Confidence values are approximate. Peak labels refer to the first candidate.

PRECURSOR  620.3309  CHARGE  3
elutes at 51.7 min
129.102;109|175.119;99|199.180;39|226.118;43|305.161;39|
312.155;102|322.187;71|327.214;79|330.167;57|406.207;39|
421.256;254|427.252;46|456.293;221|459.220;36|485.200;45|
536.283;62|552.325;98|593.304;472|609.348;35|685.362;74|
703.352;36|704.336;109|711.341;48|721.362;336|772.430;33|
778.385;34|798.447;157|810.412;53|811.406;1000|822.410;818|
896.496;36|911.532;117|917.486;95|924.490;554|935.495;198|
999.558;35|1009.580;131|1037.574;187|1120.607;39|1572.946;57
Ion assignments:
y1 +R	175.119
y2 +F	322.187
y3 +V	421.256
y4 +D	536.283
y5 +G	593.304
y6 +Q	721.362
y7 +T	822.410
y8 +L	935.495
b3 +GRI	327.214
b5 +PQ	552.325
b6 +G	609.348
b8 +SD	811.406
b8(2+)	406.207
b9 +L	924.490
b10 +L	1037.574
y2-NH3	305.161
y6-H2O	703.352
y6-NH3	704.336
y8-H2O	917.486
b11-H2O	1120.607
a9	896.496
a10	1009.580
int(PQ)	226.118
int(PQGSD)	485.200
Interpretation: GRIPQGSDLLTQGDVFR
Conf.: 99%
Modifications: none; Formula: C80H131N25O26; Calculated monoisotopic mass: 1857.9697 Da; Precursor error: +0.6 ppm; Backbone bonds with an ion: 12 of 16; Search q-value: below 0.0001; Species: Schistosoma mansoni; Measured neutral mass: 1857.971 Da; Order taken from the database: G1-I3, P4-Q5, S7-D8

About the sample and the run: Sample from Schistosoma mansoni. Recorded for this sample: material: esophageal fragment; time: adult, 45 days after mouse infection. For digestion, trypsin was used.